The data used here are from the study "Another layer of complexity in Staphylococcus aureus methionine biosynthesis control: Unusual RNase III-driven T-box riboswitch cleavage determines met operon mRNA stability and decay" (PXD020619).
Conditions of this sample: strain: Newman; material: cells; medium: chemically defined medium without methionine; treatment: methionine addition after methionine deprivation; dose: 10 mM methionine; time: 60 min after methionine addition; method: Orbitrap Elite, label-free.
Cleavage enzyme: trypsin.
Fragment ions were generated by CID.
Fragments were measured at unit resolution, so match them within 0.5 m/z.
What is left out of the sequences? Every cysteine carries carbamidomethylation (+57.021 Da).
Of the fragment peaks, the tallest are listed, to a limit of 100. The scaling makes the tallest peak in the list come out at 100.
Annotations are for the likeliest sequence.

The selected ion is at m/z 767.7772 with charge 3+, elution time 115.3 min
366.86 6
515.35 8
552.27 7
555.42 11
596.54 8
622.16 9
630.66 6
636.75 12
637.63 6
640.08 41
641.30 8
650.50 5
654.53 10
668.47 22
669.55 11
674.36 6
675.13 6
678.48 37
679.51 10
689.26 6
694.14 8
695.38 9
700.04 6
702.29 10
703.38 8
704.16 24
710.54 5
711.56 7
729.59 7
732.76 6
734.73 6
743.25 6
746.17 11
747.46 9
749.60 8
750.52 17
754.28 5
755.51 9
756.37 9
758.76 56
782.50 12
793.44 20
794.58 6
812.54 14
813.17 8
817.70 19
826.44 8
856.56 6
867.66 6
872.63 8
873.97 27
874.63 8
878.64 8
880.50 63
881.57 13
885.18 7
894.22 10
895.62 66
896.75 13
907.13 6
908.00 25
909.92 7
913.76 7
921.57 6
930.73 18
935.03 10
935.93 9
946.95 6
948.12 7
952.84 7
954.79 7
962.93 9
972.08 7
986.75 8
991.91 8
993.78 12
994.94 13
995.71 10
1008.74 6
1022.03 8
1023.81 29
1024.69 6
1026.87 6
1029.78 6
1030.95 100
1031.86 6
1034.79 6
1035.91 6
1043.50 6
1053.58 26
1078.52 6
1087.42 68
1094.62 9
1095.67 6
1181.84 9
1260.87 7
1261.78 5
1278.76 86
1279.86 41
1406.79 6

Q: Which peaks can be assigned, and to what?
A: 515.35 = y4, 678.48 = y5, 793.44 = y6, 880.50 = y7, 1094.62 = y9, 1278.76 = y11, 640.08 = y11^2, 1406.79 = y12, 704.16 = y12^2, 817.70 = y14^2, 873.97 = y15^2, 930.73 = y16^2, 1030.95 = y18^2, 1087.42 = y19^2, 555.42 = b5, 668.47 = b6, 782.50 = b7, 895.62 = b8, 1023.81 = b9, 711.56 = b13^2, 812.54 = b15^2, 894.22 = b16^2, 650.50 = b6-H2O, 878.64 = b8-NH3, 746.17 = b14-H2O^2, 867.66 = a8, 669.55 = b6 M+1, 679.51 = y5 M+1, 794.58 = y6 M+1, 881.57 = y7 M+1, 896.75 = b8 M+1, 1024.69 = b9 M+1, 1095.67 = y9 M+1, 1279.86 = y11 M+1

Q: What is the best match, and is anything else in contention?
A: KLAELINIKPSTLSDYLNLR
Probability correct: 99%

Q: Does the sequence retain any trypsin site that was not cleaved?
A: 1 in total, after K1.